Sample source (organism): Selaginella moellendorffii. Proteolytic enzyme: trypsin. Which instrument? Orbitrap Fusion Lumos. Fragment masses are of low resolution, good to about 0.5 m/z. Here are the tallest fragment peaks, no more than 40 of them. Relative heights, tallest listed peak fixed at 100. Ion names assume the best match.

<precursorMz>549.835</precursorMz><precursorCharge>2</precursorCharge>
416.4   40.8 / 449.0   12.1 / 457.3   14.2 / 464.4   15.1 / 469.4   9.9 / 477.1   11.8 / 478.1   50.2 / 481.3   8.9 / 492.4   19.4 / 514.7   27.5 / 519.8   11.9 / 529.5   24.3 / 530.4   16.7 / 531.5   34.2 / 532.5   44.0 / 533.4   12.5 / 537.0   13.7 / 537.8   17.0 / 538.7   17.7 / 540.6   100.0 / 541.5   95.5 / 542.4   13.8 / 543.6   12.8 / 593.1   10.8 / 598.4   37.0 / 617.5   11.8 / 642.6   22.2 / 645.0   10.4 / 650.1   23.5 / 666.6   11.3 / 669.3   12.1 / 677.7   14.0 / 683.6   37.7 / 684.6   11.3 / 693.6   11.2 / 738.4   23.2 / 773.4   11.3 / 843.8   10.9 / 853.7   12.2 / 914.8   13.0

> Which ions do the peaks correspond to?
416.4 is y4+; 529.5 is y5+ +L; 642.6 is y6+ +L; 914.8 is y9+ +NSA; 514.7 is y10++ +I; 457.3 is b5+; 683.6 is b7+ +LL; 853.7 is b9+ +GI; 666.6 is b7-NH3+; 540.6 is prec-H2O++; 684.6 is b7+ isotope

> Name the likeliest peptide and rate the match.
AINSALLGIAR
Est. probability: 0.99

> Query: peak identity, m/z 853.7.
m/z: 853.7 | Ion: b9+ | Description: the first 9 residues (AINSALLGI), charge 1+